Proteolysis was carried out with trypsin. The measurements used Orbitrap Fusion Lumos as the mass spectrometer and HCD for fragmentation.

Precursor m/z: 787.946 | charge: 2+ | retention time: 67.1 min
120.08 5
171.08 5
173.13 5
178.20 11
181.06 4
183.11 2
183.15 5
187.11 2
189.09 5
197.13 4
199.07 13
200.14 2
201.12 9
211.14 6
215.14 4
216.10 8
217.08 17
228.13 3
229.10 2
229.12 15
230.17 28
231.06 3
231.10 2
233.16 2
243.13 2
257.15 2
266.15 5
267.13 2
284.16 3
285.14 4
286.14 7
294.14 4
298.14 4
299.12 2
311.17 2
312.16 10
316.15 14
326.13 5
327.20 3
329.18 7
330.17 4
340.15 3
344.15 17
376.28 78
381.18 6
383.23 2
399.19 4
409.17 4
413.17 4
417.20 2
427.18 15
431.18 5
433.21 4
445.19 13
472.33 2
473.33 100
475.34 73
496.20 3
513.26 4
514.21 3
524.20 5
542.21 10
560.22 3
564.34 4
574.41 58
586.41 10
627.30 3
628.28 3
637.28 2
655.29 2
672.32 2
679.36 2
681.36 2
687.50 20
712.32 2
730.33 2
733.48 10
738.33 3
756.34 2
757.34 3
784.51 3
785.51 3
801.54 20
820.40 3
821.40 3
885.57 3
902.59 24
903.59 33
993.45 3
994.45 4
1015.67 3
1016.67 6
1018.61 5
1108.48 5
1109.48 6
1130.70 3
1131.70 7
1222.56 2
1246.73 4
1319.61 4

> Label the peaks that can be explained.
SL-CO internal: 173.13
SL-H2O internal: 183.11
a2: 189.09
LT-H2O internal: 197.13
b2-H2O: 199.07
NL-CO internal: 200.14
SL internal: 201.12
LT internal: 215.14
TN internal: 216.10
b2: 217.08
NL internal: 228.13
LD internal: 229.12
tag ion: 230.17
DD internal: 231.06
SLD-H2O internal: 298.14
LTN-H2O internal: 311.17
b3-H2O: 312.16
SLD internal: 316.15
NLV internal: 327.20
LTN internal: 329.18
b3: 330.17
LDD internal: 344.15
y1: 376.28
a4: 417.20
b4-H2O: 427.18
SLDD internal: 431.18
b4: 445.19
y2: 475.34
b5-H2O: 542.21
b5: 560.22
y3: 574.41
b6-H2O: 655.29
y4: 687.50
b7-H2O: 756.34
y5-NH3: 784.51
y5-NH3 isotope: 785.51
y5: 801.54
y6-NH3: 885.57
y6: 902.59
y7: 1015.67
y8: 1130.70

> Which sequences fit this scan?
ESLDDLTNLVVK[TMT6plex]
Match confidence: 0.99